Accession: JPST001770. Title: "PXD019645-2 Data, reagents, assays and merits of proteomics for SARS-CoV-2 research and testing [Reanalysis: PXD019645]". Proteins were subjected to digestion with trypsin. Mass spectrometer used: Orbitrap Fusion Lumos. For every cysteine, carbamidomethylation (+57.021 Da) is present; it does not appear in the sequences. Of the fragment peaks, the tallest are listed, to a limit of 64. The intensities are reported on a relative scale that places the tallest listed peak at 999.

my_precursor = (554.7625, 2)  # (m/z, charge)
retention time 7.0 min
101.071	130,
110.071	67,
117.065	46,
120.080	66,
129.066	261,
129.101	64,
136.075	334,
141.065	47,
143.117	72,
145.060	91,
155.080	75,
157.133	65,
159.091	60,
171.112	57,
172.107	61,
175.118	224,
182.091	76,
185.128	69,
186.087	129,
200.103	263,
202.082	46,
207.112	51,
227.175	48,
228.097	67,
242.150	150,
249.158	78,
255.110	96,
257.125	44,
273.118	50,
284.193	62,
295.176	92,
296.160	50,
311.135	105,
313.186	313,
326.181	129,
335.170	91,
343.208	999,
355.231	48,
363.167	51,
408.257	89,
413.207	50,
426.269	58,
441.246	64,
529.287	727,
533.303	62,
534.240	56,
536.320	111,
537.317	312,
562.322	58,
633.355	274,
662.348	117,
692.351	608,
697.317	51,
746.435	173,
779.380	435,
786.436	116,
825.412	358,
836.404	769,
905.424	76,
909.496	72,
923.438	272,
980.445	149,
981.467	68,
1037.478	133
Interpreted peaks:
mz,ion
101.071,a2
117.065,GS-CO internal
129.066,b2
136.075,Y immonium
145.060,GS internal
159.091,W immonium
175.118,y1
186.087,b3
202.082,GGS internal
255.110,b4-H2O
273.118,b4
326.181,y3-NH3
343.208,y3
529.287,y4
692.351,y5
779.380,y6
836.404,y7
905.424,y8-H2O
923.438,y8
1037.478,y10
Candidate: AGGSGSYWPAR
Confidence: near certain, 99%
Modifications: none
Calculated mass: 1107.5098 Da
Precursor error: +0.6 ppm
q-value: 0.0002
Neutral mass: 1107.510 Da
Order not fixed by the main ion series: P9-A10